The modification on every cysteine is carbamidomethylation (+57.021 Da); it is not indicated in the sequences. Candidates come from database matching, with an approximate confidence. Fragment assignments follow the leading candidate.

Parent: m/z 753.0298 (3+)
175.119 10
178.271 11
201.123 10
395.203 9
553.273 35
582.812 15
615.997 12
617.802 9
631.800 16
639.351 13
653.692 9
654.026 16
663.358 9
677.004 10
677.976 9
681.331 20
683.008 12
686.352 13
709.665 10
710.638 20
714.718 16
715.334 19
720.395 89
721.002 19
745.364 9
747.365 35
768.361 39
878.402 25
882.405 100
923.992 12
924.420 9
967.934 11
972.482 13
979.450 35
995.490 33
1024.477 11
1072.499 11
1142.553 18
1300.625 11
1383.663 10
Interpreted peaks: {"y1 +R": 175.12, "y3 +GY": 395.20, "y5 +GT": 553.27, "y6 +Q": 681.33, "y7 +S": 768.36, "y8 +N": 882.41, "y9 +I": 995.49, "y10 +F": 1142.55, "y12 +GT": 1300.63, "y16²⁺": 924.42, "y19²⁺ +PAQ": 1072.50, "y19³⁺": 715.33, "b11²⁺": 631.80, "b13²⁺ +IN": 745.36, "y13-H3PO4": 1383.66, "y17-H2O²⁺": 979.45, "b11-H3PO4²⁺": 582.81, "b12-H3PO4²⁺": 639.35, "int(PAQHTK)": 663.36}
Best match: IPAQHTKT(ph)GTFINSQGTGYR, possible; IPAQHT(ph)KTGTFINSQGTGYR, unlikely; IPAQHTKTGT(ph)FINSQGTGYR, unlikely
The peaks do not settle the modification site.

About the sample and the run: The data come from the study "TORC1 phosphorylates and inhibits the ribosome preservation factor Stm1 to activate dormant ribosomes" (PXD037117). The study's record names Saccharomyces cerevisiae and Homo sapiens. Experimental condition: extract: phosphopeptides (Fe(III)-IMAC enrichment). Measurements were performed with Orbitrap Fusion Lumos as the instrument.